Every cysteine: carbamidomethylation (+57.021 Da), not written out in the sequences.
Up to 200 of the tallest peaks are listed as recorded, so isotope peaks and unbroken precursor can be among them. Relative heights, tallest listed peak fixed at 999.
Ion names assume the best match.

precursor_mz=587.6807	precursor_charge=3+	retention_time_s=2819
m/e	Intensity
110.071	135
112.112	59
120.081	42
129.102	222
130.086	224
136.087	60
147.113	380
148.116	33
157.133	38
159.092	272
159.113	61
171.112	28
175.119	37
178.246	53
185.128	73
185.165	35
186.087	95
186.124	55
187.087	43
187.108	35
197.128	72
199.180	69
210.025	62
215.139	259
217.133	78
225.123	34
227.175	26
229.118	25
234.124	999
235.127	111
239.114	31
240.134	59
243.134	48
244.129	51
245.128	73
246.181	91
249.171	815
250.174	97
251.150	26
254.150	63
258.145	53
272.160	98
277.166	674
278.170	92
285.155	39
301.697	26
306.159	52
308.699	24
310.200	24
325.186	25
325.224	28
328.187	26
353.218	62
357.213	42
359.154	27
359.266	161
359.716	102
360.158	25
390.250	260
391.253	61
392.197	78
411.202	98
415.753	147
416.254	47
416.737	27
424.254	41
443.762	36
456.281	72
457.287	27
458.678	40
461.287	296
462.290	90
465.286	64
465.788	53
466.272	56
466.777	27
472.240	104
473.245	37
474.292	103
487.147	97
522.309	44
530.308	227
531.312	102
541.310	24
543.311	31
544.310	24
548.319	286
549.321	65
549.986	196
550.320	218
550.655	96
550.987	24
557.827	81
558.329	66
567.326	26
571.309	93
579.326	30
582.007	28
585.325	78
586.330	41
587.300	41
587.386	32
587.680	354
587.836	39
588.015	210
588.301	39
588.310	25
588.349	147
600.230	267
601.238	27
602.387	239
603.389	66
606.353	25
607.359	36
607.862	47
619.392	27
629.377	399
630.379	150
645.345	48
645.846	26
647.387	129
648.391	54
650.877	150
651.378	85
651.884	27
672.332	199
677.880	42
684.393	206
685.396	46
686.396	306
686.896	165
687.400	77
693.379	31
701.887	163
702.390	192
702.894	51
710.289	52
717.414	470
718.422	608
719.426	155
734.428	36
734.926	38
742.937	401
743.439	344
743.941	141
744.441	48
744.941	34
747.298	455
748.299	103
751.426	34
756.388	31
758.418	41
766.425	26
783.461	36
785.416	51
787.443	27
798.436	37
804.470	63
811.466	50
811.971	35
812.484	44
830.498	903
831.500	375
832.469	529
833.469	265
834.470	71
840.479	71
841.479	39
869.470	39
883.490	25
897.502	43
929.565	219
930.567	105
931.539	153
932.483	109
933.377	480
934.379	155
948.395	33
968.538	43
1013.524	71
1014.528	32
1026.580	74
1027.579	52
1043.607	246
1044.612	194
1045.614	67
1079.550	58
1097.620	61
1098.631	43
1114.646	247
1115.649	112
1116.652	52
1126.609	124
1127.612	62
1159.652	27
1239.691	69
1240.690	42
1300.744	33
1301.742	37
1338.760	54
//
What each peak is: y1 +K (147.113) | y8 (929.565) | y8(2+) (465.286) | y9 +N (1043.607) | y9(2+) (522.309) | y10 +A (1114.646) | y10(2+) (557.827) | b5 (647.387) | b6 +A (718.422) | b6(2+) (359.716) | b7 +N (832.469) | b7(2+) (416.737) | y1-H2O (129.102) | y1-NH3 (130.086) | y2-H2O (244.129) | y3-H2O (357.213) | y8-H2O(2+) (456.281) | y9-NH3 (1026.580) | y10-NH3 (1097.620) | b5-H2O (629.377) | a5 (619.392) | a7 (804.470) | p-NH3(3+) (582.007) | p(3+) (587.680) | y1+i (148.116) | y8(2+)+i (465.788) | y10(2+)+i (558.329) | p(3+)+i (588.015) | p(3+)+2i (588.349) | b5-H2O+i (630.379) | b5+i (648.391) | b6+i (719.426) | b7+i (833.469) | b7+2i (834.470) | y8+i (930.567) | y9-NH3+i (1027.579) | y9+i (1044.612) | y9+2i (1045.614) | y10-NH3+i (1098.631) | y10+i (1115.649) | y10+2i (1116.652)
Ranking:
1. KYNKIANIISLQIDK (90%)
Elemental formula: C80H137N21O23
Calculated monoisotopic mass: 1760.0196 Da
Intensity explained: 26%
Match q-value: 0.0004
Protein: Restriction endonuclease subunit S (CUB97_11435, A0A2M8M433)
Protein's organism: Prevotella intermedia

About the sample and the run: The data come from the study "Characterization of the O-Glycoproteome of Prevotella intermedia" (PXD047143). Organism of origin: Prevotella intermedia ATCC 25611 = DSM 20706. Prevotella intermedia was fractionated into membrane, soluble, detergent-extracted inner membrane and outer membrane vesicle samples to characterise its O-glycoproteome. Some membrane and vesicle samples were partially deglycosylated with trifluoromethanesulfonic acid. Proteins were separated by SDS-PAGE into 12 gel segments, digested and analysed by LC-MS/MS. The sample: strain: ATCC 25611. enzyme=trypsin. For these measurements the instrument was Orbitrap Fusion Lumos and fragmentation was done by HCD.